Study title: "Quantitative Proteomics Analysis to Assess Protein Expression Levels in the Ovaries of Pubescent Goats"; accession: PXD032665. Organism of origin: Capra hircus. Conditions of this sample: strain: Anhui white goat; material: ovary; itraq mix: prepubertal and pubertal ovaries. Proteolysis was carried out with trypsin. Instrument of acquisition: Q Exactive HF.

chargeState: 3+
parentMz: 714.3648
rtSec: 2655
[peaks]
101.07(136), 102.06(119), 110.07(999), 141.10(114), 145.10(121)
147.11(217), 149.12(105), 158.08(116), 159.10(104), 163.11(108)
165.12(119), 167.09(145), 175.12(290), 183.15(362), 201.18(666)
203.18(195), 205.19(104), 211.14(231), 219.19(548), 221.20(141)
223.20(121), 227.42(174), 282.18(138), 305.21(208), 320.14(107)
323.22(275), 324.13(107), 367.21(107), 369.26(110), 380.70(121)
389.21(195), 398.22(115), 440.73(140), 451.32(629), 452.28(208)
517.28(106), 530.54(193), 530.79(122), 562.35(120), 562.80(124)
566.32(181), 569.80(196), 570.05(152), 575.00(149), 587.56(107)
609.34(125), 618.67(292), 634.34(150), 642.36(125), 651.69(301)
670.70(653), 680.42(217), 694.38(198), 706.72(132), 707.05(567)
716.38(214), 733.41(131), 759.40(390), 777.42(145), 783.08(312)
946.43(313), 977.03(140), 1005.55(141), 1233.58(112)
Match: [iTRAQ8plex]-FNQTLSSIGENEGGIDR (confidence 90%)
Mods: an iTRAQ 8-plex tag on the N-terminus
Chemical formula: C83[13C]7H145N26[15N]O33
Calculated mass: 2140.0703 Da
Mass error: +1.0 ppm
Explained intensity: 15%
Bonds covered: 7 of 16
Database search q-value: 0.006
Precursor neutral mass: 2140.073 Da
Residues whose order the peaks leave open: T4-L5, S6-I8, G9-E12, G13-D16
Labelled peaks:
175.12 y1 +R
517.28 y5
946.43 y9
1233.58 y12 +SSI
452.28 b1 +[iTRAQ8plex]-F
566.32 b2 +N
694.38 b3 +Q
777.42 b4-H2O
101.07 Imm-Q
102.06 Imm-E
305.21 intact tag